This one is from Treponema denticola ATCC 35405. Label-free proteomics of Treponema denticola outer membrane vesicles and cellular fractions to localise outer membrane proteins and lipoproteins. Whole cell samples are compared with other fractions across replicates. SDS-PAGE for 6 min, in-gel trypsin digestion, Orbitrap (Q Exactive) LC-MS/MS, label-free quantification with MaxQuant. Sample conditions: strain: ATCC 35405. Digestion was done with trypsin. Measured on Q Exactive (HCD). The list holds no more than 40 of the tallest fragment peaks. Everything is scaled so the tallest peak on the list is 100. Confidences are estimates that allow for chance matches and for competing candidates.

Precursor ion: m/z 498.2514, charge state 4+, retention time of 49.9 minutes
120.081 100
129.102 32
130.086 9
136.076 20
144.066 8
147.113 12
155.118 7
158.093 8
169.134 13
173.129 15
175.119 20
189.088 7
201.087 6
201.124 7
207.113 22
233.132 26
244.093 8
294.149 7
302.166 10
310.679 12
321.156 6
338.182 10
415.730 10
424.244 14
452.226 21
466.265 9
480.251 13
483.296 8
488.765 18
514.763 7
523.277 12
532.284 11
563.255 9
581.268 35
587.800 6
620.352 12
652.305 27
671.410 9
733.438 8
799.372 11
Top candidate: (+26)-KGGTLHLNESQFAENYR
Estimated probability: 0.85
PTMs: an acetaldehyde adduct on the N-terminus; Calculated mass: 1988.9704 Da; Precursor error: +3.0 ppm; Intensity explained: 71%; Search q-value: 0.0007; Taxon: Treponema denticola; Residues whose order the peaks leave open: G2-L5
Identified fragments: 120.081 [immonium F], 581.268 [y4], 652.305 [y5], 452.226 [y3], 136.076 [immonium Y], 175.119 [y1], 488.765 [b9++], 424.244 [b8++], 480.251 [b9-NH3++], 310.679 [b6++], 620.352 [b6], 523.277 [b10-H2O++], 799.372 [y6], 532.284 [b10++], 302.166 [b6-NH3++], 415.730 [b8-NH3++], 338.182 [y2], 563.255 [y4-H2O], 466.265 [b5-NH3], 244.093 [int. NE], 733.438 [b7], 158.093 [y1-NH3], 483.296 [b5], 155.118 [b1], 321.156 [y2-NH3], 587.800 [b11-NH3++], 201.087 [int. AE]